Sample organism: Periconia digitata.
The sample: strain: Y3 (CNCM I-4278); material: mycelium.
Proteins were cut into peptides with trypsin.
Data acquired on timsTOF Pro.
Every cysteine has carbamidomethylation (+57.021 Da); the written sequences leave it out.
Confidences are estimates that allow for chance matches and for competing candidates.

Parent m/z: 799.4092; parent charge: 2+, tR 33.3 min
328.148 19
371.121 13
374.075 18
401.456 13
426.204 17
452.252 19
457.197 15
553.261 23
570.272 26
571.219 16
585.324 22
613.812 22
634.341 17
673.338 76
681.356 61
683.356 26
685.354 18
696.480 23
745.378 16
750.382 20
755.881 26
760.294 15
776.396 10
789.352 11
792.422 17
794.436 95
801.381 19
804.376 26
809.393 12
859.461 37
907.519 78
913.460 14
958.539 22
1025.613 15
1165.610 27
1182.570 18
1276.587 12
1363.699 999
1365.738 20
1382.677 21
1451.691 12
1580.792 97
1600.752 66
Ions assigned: y4 452.25 | y6 681.36 | y7 794.44 | y8 907.52 | y10 1165.61 | y12 1363.70 | y13++ 755.88 | b7 804.38 | b13 1451.69 | y12-H2O++ 673.34 | internal-PTE 328.15 | internal-PTEEL 570.27 | internal-PTEELI 683.36
Matches: {"SFPTEELITQYAAK": "99%"}
Elemental formula: C73H112N16O24; Calculated monoisotopic mass: 1596.8035 Da; Error: +0.2 ppm; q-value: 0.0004; Protein: Pyruvate dehydrogenase E1 component subunit beta (PDIGIT_LOCUS13560, A0A9W4XQC4)